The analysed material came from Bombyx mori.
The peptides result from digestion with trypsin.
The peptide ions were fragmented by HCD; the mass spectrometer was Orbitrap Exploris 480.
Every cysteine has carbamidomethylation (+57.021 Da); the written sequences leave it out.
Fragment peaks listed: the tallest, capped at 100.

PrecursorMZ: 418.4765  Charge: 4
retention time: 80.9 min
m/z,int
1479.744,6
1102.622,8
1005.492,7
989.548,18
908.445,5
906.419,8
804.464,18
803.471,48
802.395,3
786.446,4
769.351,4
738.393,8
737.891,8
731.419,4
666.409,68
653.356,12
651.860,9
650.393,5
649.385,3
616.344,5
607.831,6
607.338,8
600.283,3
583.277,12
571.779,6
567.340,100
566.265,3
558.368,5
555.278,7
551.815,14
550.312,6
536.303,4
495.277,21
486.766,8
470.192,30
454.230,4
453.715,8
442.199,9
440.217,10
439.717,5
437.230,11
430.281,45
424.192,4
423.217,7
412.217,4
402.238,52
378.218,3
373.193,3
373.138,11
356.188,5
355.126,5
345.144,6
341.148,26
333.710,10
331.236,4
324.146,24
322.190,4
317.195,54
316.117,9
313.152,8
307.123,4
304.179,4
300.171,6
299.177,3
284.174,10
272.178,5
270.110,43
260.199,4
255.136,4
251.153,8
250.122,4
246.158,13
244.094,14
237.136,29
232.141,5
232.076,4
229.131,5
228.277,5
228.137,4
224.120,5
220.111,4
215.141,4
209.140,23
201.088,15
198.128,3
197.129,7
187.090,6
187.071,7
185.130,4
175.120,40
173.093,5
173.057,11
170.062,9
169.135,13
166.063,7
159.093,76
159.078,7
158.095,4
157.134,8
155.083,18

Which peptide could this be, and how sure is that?
1. VPGDAELWHVHLAAR, 0.99

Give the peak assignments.
PG internal = 155.083, LA-CO internal = 157.134, y1-NH3 = 158.095, DA-CO internal = 159.078, imm W = 159.093, a2 = 169.135, GD internal = 173.057, AE-CO internal = 173.093, y1 = 175.120, LA internal = 185.130, DA internal = 187.071, b2 = 197.129, AE internal = 201.088, HV-CO internal = 209.140, y2-NH3 = 229.131, HV internal = 237.136, GDA internal = 244.094, y2 = 246.158, HL internal = 251.153, PGD internal = 270.110, y5(2+) = 284.174, y3-NH3 = 300.171, DAE internal = 316.117, y3 = 317.195, HLA internal = 322.190, WH internal = 324.146, y6(2+) = 333.710, PGDA internal = 341.148, GDAE internal = 373.138, y7(2+) = 402.238, WHV internal = 423.217, y4 = 430.281, LWH internal = 437.230, b5 = 440.217, PGDAE internal = 470.192, y8-NH3(2+) = 486.766, y8(2+) = 495.277, LWHV internal = 536.303, y5-NH3 = 550.312, y9(2+) = 551.815, y5 = 567.340, PGDAEL internal = 583.277, y10-H2O(2+) = 607.338, y10-NH3(2+) = 607.831, y10(2+) = 616.344, y6-NH3 = 649.385, y11(2+) = 651.860, y6 = 666.409, y13(2+) = 737.891, y13(2+) iso1 = 738.393, y7-NH3 = 786.446, y7 = 803.471, y8 = 989.548, b9 = 1005.492, y9 = 1102.622